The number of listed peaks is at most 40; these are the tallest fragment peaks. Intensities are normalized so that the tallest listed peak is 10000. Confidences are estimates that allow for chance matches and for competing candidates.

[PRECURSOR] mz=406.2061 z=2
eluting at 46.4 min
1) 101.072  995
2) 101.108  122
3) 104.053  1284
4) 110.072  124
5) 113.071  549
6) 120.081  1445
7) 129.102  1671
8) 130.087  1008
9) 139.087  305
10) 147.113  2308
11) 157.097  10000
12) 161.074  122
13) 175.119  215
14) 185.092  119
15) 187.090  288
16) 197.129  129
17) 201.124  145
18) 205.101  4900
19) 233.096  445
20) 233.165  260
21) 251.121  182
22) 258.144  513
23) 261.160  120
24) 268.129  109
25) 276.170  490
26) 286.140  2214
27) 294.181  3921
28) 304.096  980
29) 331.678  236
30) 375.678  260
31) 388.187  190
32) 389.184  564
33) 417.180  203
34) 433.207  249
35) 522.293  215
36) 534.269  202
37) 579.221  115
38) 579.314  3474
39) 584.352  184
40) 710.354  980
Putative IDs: {"TMGDIFK": 0.99}
PTMs: none; Chemical formula: C36H58N8O11S; Calculated monoisotopic mass: 810.3946 Da; Mass error: +3.8 ppm; Residues the ladder does not order: D4-I5
Fragment matches:
  205.101 a2+
  294.181 y2+
  579.314 y5+
  147.113 y1+
  286.140 internal GDI
  129.102 y1-H2O+
  120.081 Imm-F
  104.053 Imm-M
  130.087 y1-NH3+
  710.354 y6+
  304.096 internal MGD
  276.170 y2-H2O+
  233.096 b2+
  233.165 internal IF-CO
  433.207 internal GDIF
  522.293 y4+
  417.180 internal MGDI
  101.108 Imm-K
  261.160 internal IF

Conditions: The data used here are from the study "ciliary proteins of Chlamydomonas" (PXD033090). Sample organism: Chlamydomonas reinhardtii. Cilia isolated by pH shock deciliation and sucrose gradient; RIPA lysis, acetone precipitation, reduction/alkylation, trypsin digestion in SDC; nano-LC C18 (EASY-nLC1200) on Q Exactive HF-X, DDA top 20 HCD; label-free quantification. Conditions of this sample: strain: 21gr (CC-1690, mt+); genotype: wild type; material: cilia. Proteins were subjected to digestion with trypsin. Peptides were fragmented with HCD.